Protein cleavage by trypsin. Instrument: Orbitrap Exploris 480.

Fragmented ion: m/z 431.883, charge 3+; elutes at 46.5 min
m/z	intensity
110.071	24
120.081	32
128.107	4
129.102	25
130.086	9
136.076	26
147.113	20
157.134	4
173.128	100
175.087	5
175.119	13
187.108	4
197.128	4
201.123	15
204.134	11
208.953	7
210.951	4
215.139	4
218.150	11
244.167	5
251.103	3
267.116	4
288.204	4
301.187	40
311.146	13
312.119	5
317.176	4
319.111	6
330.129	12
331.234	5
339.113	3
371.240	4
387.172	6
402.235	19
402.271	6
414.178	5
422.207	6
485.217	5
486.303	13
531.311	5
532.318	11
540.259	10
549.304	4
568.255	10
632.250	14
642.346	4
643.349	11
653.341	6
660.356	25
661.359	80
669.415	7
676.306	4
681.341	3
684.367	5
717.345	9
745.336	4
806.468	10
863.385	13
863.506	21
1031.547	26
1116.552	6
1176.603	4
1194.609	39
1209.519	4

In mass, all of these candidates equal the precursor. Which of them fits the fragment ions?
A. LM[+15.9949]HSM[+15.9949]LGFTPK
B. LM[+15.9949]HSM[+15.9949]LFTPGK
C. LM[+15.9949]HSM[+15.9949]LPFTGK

Option B, LM[+15.9949]HSM[+15.9949]LFTPGK. The counts of b and y ions that match are 6 for A, 8 for B and 6 for C.

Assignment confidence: 99%
Explained peaks: 110.071 (imm H); 120.081 (imm F); 129.102 (y1-H2O); 130.086 (y1-NH3); 147.113 (y1); 187.108 (y2-NH3); 197.128 (b2-CH4SO); 204.134 (y2); 301.187 (y3); 402.235 (y4); 485.217 (b4); 549.304 (y5); 568.255 (b5-CH4SO); 632.250 (b5); 681.341 (b6-CH4SO); 717.345 (a6); 745.336 (b6); 1116.552 (y10-CH4SO)